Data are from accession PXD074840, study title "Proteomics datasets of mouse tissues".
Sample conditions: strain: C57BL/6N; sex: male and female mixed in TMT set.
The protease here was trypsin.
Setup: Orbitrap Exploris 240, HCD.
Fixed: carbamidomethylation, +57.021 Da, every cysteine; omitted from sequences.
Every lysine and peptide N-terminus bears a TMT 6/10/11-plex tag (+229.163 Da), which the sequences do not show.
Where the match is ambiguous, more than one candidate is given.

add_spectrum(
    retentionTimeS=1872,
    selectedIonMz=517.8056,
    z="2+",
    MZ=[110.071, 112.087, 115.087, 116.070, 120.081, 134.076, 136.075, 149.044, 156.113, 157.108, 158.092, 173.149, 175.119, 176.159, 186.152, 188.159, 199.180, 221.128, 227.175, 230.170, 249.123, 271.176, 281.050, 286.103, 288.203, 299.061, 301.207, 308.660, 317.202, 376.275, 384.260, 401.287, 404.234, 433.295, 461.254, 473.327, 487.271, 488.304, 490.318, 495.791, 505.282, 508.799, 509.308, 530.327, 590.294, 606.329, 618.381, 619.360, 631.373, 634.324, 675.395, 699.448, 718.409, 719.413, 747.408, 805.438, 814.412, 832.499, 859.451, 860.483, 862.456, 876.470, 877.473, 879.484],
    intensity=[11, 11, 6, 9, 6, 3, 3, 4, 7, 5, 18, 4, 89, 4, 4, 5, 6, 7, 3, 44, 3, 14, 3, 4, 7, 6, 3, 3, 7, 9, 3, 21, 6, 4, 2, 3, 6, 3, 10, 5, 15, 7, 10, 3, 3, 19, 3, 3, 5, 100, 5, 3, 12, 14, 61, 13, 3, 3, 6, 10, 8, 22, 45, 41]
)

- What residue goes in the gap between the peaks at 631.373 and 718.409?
  A gap of 87.036 fits serine (S), residue mass 87.032.

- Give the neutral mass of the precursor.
  The expression (m/z − 1.00728) × 2 evaluates to 1033.597 Da.

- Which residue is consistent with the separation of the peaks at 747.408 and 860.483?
  Peak-to-peak difference 113.075; matches leucine or isoleucine (L/I), residue mass 113.084.

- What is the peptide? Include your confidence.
  SSTELLR (confident, 99%)

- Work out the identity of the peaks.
  Imm-R-NH3 112.087 | y1-H2O 157.108 | y1-NH3 158.092 | y1 175.119 | internal LL-CO 199.180 | internal LL 227.175 | intact tag 230.170 | y2-NH3 271.176 | y2 288.203 | b1 317.202 | y3-NH3 384.260 | y3 401.287 | b2 404.234 | b3-H2O 487.271 | b3 505.282 | precursor-H2O^2+ 508.799 | y4 530.327 | a4 606.329 | y5 631.373 | b4 634.324 | y6 718.409 | a5 719.413 | b5 747.408 | a6 832.499 | b6 860.483

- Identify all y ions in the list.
  y1, y2, y3, y4, y5 and y6.

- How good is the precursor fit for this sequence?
  theoretical_mz=517.8058; error=-0.4 ppm.

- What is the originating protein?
  Enoyl-[acyl-carrier-protein] reductase, mitochondrial (Mecr, Q9DCS3), residues 268 to 274.

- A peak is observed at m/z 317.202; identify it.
  The ion at m/z 317.202 is b1, corresponding to the first residue (S), charge 1+.